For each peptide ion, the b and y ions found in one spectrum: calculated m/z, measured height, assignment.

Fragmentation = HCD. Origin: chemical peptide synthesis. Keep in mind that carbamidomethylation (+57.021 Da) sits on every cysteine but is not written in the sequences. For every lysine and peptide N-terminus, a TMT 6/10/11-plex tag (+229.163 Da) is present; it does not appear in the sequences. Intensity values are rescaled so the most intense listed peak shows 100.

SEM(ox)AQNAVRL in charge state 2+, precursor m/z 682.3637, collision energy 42
peak 132.102 I=4 (y1)
peak 288.203 I=35 (y2)
peak 317.202 I=77 (b1)
peak 386.227 I=4 (y7^2+)
peak 387.271 I=15 (y3)
peak 446.245 I=100 (b2)
peak 458.309 I=44 (y4)
peak 572.352 I=27 (y5)
peak 593.280 I=32 (b3)
peak 616.816 I=6 (b9^2+)
peak 664.317 I=23 (b4)
peak 700.410 I=39 (y6)
peak 771.447 I=70 (y7)
peak 792.376 I=15 (b5)
peak 906.419 I=11 (b6)
peak 977.456 I=11 (b7)

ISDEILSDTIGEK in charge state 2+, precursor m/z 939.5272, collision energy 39
peak 343.254 I=59 (b1)
peak 376.276 I=74 (y1)
peak 430.286 I=19 (b2)
peak 505.318 I=18 (y2)
peak 545.313 I=100 (b3)
peak 546.311 I=12 (y8^2+)
peak 562.340 I=77 (y3)
peak 674.356 I=81 (b4)
peak 675.424 I=12 (y4)
peak 776.472 I=47 (y5)
peak 787.440 I=47 (b5)
peak 891.498 I=11 (y6)
peak 900.524 I=26 (b6)
peak 978.531 I=25 (y7)
peak 987.556 I=8 (b7)
peak 1091.615 I=19 (y8)
peak 1102.583 I=30 (b8)
peak 1203.631 I=10 (b9)
peak 1204.699 I=8 (y9)
peak 1316.715 I=4 (b10)
peak 1333.741 I=8 (y10)
peak 1373.736 I=2 (b11)
peak 1448.768 I=2 (y11)
peak 1502.779 I=3 (b12)
peak 1535.800 I=5 (y12)

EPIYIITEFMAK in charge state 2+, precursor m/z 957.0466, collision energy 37
peak 359.213 I=100 (b1)
peak 376.276 I=46 (y1)
peak 447.313 I=30 (y2)
peak 456.266 I=22 (b2)
peak 569.350 I=23 (b3)
peak 578.353 I=25 (y3)
peak 725.422 I=27 (y4)
peak 732.413 I=46 (b4)
peak 845.497 I=41 (b5)
peak 854.464 I=14 (y5)
peak 955.512 I=35 (y6)
peak 958.581 I=16 (b6)
peak 1059.629 I=9 (b7)
peak 1068.596 I=35 (y7)
peak 1181.680 I=18 (y8)
peak 1188.671 I=11 (b8)
peak 1344.744 I=22 (y9)
peak 1554.880 I=29 (y11)

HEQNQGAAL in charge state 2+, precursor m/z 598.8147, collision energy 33
peak 132.102 I=3 (y1)
peak 203.139 I=7 (y2)
peak 367.229 I=5 (b1)
peak 369.690 I=7 (b4^2+)
peak 433.720 I=23 (b5^2+)
peak 462.230 I=100 (b6^2+)
peak 496.272 I=5 (b2)
peak 497.749 I=37 (b7^2+)
peak 533.267 I=5 (b8^2+)
peak 624.330 I=6 (b3)
peak 738.373 I=8 (b4)
peak 994.490 I=6 (b7)

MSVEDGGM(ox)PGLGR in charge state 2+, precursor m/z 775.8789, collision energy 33
peak 175.119 I=18 (y1)
peak 361.211 I=45 (b1)
peak 448.243 I=27 (b2)
peak 499.299 I=27 (y5)
peak 547.311 I=18 (b3)
peak 676.354 I=18 (b4)
peak 760.377 I=45 (y8)
peak 791.381 I=100 (b5)
peak 905.424 I=18 (b7)
peak 1052.459 I=18 (b8)

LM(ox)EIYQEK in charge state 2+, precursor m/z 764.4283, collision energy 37
peak 343.254 I=12 (b1)
peak 376.276 I=12 (y1)
peak 490.290 I=1 (b2)
peak 505.318 I=7 (y2)
peak 619.332 I=3 (b3)
peak 633.377 I=6 (y3)
peak 732.416 I=100 (b4)
peak 796.440 I=10 (y4)
peak 895.480 I=1 (b5)
peak 909.524 I=5 (y5)
peak 1038.567 I=3 (y6)

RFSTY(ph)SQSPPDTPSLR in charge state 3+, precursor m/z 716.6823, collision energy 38
peak 175.119 I=23 (y1)
peak 193.639 I=5 (b1^2+)
peak 236.648 I=1 (y4^2+)
peak 267.173 I=2 (b2^2+)
peak 288.203 I=3 (y2)
peak 310.690 I=9 (b3^2+)
peak 361.213 I=14 (b4^2+)
peak 375.235 I=2 (y3)
peak 386.271 I=10 (b1)
peak 393.211 I=24 (y7^2+)
peak 441.738 I=79 (y8^2+)
peak 472.288 I=25 (y4)
peak 482.728 I=19 (b5^2+)
peak 485.254 I=1 (y9^2+)
peak 526.244 I=20 (b6^2+)
peak 533.340 I=3 (b2)
peak 573.336 I=100 (y5)
peak 590.273 I=37 (b7^2+)
peak 633.789 I=18 (b8^2+)
peak 682.316 I=5 (b9^2+)
peak 688.362 I=17 (y6)
peak 721.419 I=3 (b4)
peak 785.415 I=63 (y7)
peak 788.356 I=6 (b11^2+)
peak 882.468 I=47 (y8)
peak 964.449 I=2 (b5)
peak 969.500 I=15 (y9)
peak 987.464 I=1 (b15^2+)
peak 1051.481 I=4 (b6)
peak 1097.559 I=2 (y10)
peak 1179.540 I=6 (b7)
peak 1184.591 I=3 (y11)
peak 1266.572 I=4 (b8)